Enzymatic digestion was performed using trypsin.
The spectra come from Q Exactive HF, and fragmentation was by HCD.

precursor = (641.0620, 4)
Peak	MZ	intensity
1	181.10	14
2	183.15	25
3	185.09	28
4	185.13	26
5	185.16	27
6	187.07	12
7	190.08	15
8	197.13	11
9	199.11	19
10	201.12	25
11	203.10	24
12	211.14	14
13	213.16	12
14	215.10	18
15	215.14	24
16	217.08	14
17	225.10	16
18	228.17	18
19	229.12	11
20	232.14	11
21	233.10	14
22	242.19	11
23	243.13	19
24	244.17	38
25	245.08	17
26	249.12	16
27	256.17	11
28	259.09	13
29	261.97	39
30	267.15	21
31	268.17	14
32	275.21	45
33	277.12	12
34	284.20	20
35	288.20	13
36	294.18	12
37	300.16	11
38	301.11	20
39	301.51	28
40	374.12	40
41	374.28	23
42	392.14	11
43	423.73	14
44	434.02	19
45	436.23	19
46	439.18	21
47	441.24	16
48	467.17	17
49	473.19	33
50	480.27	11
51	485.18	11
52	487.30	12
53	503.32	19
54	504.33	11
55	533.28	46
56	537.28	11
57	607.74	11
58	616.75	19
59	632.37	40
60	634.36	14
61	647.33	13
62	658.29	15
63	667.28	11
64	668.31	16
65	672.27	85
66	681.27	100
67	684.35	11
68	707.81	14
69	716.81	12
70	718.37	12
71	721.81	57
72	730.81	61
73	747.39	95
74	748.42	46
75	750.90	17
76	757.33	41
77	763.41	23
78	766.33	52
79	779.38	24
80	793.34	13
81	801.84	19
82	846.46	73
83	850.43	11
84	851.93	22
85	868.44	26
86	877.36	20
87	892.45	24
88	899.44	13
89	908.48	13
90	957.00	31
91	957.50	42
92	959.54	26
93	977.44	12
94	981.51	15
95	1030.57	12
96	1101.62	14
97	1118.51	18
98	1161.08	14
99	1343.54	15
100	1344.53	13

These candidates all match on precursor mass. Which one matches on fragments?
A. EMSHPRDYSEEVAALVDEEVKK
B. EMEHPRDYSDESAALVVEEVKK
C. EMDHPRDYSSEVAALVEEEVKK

Choice A, EMSHPRDYSEEVAALVDEEVKK. Totals of matched b and y ions: 17 for A, 4 for B and 5 for C.

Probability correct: 0.99
Explained peaks:
a2+ 233.10
internal-AAL 256.17
y2+ 275.21
internal-ALV 284.20
internal-EVA 300.16
internal-DEE 374.12
y3+ 374.28
y7++ 423.73
b4-H2O+ 467.17
internal-VDEE 473.19
y8++ 480.27
b4+ 485.18
y4+ 503.32
b10-H2O++ 607.74
b10++ 616.75
y5+ 632.37
b11-H2O++ 672.27
b11++ 681.27
b12-H2O++ 721.81
b12++ 730.81
y6+ 747.39
b13-H2O++ 757.33
b13++ 766.33
b14++ 801.84
y7+ 846.46
y8+ 959.54
y9+ 1030.57
y10+ 1101.62
b11-H2O+ 1343.54
b11-NH3+ 1344.53